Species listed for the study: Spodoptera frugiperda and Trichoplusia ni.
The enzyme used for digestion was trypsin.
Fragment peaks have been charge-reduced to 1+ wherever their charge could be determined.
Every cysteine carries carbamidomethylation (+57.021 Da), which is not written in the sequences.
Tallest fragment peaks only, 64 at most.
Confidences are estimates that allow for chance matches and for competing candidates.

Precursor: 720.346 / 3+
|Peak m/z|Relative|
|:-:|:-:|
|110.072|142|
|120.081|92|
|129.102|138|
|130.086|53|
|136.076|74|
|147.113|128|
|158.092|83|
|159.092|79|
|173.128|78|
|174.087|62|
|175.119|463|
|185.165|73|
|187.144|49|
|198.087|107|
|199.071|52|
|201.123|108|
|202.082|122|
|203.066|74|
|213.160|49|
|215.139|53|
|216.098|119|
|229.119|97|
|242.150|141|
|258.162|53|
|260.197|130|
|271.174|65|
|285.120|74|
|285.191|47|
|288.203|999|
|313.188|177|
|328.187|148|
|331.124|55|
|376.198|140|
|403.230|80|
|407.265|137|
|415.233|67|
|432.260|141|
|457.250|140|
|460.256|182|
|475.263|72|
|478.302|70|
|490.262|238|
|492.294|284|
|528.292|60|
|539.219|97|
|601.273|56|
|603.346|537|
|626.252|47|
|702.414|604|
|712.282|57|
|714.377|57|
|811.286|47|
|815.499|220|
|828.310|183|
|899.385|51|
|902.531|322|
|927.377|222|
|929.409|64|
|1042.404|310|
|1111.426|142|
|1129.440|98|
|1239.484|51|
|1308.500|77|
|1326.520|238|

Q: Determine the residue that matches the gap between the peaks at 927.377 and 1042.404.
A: The spacing comes out at 115.027. That corresponds to aspartate (D), residue mass 115.027.

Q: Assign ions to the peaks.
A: 175.12: y1+ +R, 288.20: y2+ +L, 403.23: y3+ +D, 490.26: y4+ +S, 603.35: y5+ +L, 702.41: y6+ +V, 815.50: y7+ +L, 902.53: y8+ +S, 202.08: b2+ +NS, 331.12: b3+ +E, 539.22: b5+ +AH, 626.25: b6+ +S, 828.31: b8+ +SD, 927.38: b9+ +V, 1042.40: b10+ +D, 1129.44: b11+ +S, 158.09: y1-NH3+, 271.17: y2-NH3+, 811.29: b8-NH3+, 1111.43: b11-H2O+, 1239.48: b12-H2O+, 1326.52: b13-H2O+, 174.09: a2+, 899.39: a9+, 173.13: internal-SL-CO, 185.17: internal-LV-CO, 198.09: internal-SQ-H2O, 201.12: internal-SL, 203.07: internal-SD, 213.16: internal-LV, 216.10: internal-SQ, 229.12: internal-DL, 110.07: imm(H)

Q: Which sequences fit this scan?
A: NSEAHSSDVDSQSLVLSDLR (99%)